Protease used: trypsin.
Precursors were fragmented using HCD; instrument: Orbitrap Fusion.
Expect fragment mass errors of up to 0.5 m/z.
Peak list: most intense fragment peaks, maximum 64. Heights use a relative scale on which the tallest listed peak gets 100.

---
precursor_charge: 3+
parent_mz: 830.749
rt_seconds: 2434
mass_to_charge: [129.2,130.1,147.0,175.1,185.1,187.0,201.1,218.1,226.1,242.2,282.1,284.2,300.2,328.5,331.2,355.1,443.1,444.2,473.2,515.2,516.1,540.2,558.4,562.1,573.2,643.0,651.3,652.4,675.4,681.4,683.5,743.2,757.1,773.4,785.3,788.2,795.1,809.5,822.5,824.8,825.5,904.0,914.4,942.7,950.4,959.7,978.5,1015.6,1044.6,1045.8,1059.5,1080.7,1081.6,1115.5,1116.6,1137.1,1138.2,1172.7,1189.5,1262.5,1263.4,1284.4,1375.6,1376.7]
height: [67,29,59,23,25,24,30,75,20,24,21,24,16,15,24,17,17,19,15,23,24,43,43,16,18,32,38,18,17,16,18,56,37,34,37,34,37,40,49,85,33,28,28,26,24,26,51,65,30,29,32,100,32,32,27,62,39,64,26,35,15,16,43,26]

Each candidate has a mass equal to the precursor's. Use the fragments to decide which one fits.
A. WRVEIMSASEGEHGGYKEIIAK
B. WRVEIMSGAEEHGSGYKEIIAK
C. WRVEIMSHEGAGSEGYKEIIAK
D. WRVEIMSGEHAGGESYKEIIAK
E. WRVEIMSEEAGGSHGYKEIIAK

Choice A, WRVEIMSASEGEHGGYKEIIAK.

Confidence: 0.99
Interpreted peaks: 147.0 y1 | 218.1 y2 | 331.2 y3 | 444.2 y4 | 558.4 y10^2+ | 573.2 y5 | 651.3 y12^2+ | 757.1 b13^2+ | 785.3 b14^2+ | 795.1 y15^2+ | 824.8 precursor-18^3+ | 904.0 y17^2+ | 950.4 b17-18^2+ | 959.7 b17^2+ | 978.5 y9 | 1080.7 b19^2+ | 1115.5 y10 | 1116.6 y10 M+1 | 1137.1 b20^2+ | 1172.7 b21^2+ | 1189.5 b10 | 1375.6 b12 | 1376.7 b12 M+1